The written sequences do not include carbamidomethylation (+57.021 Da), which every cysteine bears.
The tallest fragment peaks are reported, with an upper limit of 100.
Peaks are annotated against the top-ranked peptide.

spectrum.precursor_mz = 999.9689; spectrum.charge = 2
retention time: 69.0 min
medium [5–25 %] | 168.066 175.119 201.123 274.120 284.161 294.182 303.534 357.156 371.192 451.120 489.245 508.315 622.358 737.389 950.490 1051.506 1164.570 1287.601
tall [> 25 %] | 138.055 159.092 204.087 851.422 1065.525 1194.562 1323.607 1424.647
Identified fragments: immonium W 159.092 | b2 201.123 | int(SW) 274.120 | b3-H2O 284.161 | y2 294.182 | b4-H2O 371.192 | y4 508.315 | y5 622.358 | y6 737.389 | y7 851.422 | y8 950.490 | y9 1065.525 | y10 1194.562 | y11 1323.607 | y12 1424.647
ID: LSTSWTEEDVNDNTLFK
Chance of being right: 0.99
Theoretical neutral mass: 1997.9218 Da; Mass error: +0.7 ppm; Intensity explained: 70%; Backbone bonds with an ion: 11 of 16; From protein: Follistatin (FST, P19883); Observed mass: 1997.923 Da

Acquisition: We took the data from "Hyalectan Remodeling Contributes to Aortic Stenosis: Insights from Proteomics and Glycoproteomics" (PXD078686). The specimen is from Homo sapiens. Conditions of this sample: material: aortic valve leaflet; extract: 4 M guanidine hydrochloride extract (core matrisome), deglycosylated. Protein digestion was performed with trypsin. The peptide ions were fragmented by HCD; the mass spectrometer was Q Exactive HF.